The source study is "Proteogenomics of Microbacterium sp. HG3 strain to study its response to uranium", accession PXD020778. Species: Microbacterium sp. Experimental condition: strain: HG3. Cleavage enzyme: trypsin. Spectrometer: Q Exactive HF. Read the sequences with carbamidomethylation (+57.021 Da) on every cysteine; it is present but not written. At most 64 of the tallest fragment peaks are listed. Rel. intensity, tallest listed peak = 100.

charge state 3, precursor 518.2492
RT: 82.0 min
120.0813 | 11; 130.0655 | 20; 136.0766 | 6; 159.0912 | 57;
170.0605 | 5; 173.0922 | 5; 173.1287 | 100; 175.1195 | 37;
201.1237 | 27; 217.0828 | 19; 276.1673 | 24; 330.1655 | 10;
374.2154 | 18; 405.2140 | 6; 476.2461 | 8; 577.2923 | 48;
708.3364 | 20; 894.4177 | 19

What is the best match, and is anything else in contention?
SITDLEWMTAETR
How sure: 99%

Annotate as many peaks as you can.
159.09 -> immonium W; 173.09 -> internal-TA; 173.13 -> a(2); 175.12 -> y(1); 201.12 -> b(2); 217.08 -> internal-TD; 276.17 -> y(2); 330.17 -> internal-ITD; 405.21 -> y(3); 476.25 -> y(4); 577.29 -> y(5); 708.34 -> y(6); 894.42 -> y(7)

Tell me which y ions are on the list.
y1, y2, y3, y4, y5, y6 and y7.

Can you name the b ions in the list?
b2.

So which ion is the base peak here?
The peak at m/z 173.1287 is assigned to a(2), which represents the first 2 residues (SI), charge 1+, minus CO.